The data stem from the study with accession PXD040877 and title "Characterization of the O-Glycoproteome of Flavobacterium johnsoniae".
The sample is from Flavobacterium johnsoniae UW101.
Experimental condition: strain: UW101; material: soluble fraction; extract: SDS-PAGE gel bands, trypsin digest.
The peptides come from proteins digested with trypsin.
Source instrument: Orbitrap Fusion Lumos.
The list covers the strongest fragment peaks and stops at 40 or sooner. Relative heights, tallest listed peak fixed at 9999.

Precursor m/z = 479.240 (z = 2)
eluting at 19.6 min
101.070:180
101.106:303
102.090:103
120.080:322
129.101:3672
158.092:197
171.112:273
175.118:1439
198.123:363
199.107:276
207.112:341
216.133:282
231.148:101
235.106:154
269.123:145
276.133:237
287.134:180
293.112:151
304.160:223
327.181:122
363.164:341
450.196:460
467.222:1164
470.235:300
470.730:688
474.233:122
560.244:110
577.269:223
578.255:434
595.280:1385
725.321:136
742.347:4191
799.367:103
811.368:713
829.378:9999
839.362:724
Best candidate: KSFQYER
Est. probability: 99%
Mods: none | Elemental formula: C43H64N12O13 | Share of listed intensity explained: 82% | Bonds covered: 6 of 6 | Source protein: DUF2971 domain-containing protein (Fjoh_0116, A5FNR9) | Position in protein: 157-163 | Protein's organism: Flavobacterium johnsoniae | Stretches of unproven order: none
Identified fragments:
175.118 y1
304.160 y2
467.222 y3
595.280 y4
742.347 y5
829.378 y6
216.133 b2
158.092 y1-NH3
287.134 y2-NH3
450.196 y3-NH3
577.269 y4-H2O
578.255 y4-NH3
725.321 y5-NH3
363.164 y5-NH3(2+)
811.368 y6-H2O
198.123 b2-H2O
199.107 b2-NH3
474.233 b4-NH3
101.106 a1
470.235 parent-H2O(2+)
470.730 parent-NH3(2+)
207.112 internal SF-CO
235.106 internal SF
276.133 internal FQ
293.112 internal YE
101.070 immonium Q
120.080 immonium F